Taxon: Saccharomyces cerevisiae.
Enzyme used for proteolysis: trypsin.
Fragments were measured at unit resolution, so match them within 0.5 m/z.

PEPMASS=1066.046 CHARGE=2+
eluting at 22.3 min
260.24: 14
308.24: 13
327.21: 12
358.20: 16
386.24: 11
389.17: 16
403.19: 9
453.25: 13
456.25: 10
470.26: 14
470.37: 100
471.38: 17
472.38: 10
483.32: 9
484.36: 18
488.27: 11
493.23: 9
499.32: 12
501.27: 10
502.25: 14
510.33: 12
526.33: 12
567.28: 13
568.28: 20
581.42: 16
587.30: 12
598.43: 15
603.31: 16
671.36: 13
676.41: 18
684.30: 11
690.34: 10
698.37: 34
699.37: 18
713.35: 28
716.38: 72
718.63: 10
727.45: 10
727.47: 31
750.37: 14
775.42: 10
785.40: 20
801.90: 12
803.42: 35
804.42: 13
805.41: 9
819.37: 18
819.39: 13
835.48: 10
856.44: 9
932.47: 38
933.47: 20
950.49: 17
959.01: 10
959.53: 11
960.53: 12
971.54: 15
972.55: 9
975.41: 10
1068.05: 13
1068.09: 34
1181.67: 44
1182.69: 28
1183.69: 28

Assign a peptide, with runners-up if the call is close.
TLDTGDLSFPIDEEQPILK
Confidence: near certain

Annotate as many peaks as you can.
260.24,y2
403.19,a4
470.26,b5-H2O
470.37,y4
471.38,y4 isotope
488.27,b5
581.42,y5-NH3
598.43,y5
603.31,b6
698.37,b7-H2O
699.37,b7-H2O isotope
716.38,b7
727.47,y6
775.42,a8
785.40,b8-H2O
803.42,b8
804.42,b8 isotope
856.44,y7
932.47,b9-H2O
933.47,b9-H2O isotope
950.49,b9
959.01,y17(2+)
971.54,y8
972.55,y8 isotope
1181.67,y10
1182.69,y10 isotope